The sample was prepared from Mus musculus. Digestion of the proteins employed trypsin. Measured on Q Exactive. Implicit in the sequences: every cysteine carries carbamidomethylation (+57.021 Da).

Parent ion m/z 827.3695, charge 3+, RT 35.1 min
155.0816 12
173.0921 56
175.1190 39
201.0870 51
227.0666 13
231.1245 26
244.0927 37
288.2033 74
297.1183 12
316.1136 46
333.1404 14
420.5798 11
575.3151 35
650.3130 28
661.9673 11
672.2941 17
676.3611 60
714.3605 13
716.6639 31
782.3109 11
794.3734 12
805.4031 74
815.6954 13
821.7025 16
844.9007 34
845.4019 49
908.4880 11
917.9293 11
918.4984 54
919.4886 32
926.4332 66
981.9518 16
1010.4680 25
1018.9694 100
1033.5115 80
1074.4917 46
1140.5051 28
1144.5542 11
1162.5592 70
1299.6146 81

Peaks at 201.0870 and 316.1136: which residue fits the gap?
Taking the difference yields 115.0266, in agreement with aspartate (D), residue mass 115.0269.

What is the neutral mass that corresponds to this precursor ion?
2479.087 Da, from (m/z − 1.00728) × 3.

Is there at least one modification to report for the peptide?
None.

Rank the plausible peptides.
#1 AEDQGQYTCKHEDLETSAELR (prob. 99%)

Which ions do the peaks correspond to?
- y1, 175.1190
- y2, 288.2033
- y5, 575.3151
- y6, 676.3611
- y7, 805.4031
- y8, 918.4984
- y9, 1033.5115
- y10, 1162.5592
- y11, 1299.6146
- y11 2+, 650.3130
- y12 2+, 714.3605
- y13 2+, 794.3734
- y14 2+, 844.9007
- y15 2+, 926.4332
- y17 2+, 1018.9694
- y19 2+, 1140.5051
- b2, 201.0870
- b3, 316.1136
- y10-H2O, 1144.5542
- y16-NH3 2+, 981.9518
- y17-NH3 2+, 1010.4680
- y18-NH3 2+, 1074.4917
- a2, 173.0921
- precursor-NH3 3+, 821.7025
- int. DQ, 244.0927
- y14 2+ isotope, 845.4019

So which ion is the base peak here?
m/z 1018.9694 is identified as y17 2+, representing the last 17 residues (GQYTCKHEDLETSAELR), charge 2+.

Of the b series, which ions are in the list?
b2 and b3.

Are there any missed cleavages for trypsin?
Yes: after K10 (1 in all).

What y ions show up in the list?
y1, y2, y5, y6, y7, y8, y9, y10, y11, y12, y13, y14, y15, y17 and y19.